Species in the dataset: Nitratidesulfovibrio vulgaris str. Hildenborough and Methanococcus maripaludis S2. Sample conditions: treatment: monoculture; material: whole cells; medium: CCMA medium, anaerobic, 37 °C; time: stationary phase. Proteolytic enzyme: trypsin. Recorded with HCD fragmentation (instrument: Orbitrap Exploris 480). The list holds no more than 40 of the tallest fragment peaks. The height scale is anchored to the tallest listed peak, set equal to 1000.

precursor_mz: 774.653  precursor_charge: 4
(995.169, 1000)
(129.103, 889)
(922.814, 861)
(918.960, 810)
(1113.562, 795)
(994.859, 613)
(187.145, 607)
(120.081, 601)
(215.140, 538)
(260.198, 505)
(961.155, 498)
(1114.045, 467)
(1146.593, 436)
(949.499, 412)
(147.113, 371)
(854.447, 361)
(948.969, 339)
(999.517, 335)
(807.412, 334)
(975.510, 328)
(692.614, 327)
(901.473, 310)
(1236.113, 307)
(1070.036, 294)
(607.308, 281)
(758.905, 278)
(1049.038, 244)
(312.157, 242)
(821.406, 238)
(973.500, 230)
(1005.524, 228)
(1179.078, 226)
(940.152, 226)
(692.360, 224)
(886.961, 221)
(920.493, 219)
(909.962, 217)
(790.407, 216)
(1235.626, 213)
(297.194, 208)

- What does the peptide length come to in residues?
  The peptide has 26 residues.

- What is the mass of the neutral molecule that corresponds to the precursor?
  (m/z − 1.00728) × 4 = 3094.583 Da.

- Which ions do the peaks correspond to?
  {"120.081": "immonium F", "129.103": "y1-H2O", "147.113": "y1", "187.145": "a2", "215.140": "b2", "260.198": "y2", "297.194": "int(PAK)", "312.157": "b3-H2O", "692.360": "y23++++", "692.614": "y23++++ isotope", "790.407": "y13++", "821.406": "y7", "854.447": "y14++", "886.961": "y15-CH4SO++", "909.962": "y15-H2O++", "918.960": "y15++", "922.814": "y23+++", "949.499": "y8", "961.155": "y24+++", "975.510": "y16++", "999.517": "b9", "1049.038": "y17++", "1113.562": "y18++", "1146.593": "b10", "1179.078": "y19++", "1235.626": "y20++"}

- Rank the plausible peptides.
  #1 ITDPAKLMEFIEQEEKMLKDM[Oxidation]VAEIK - 98%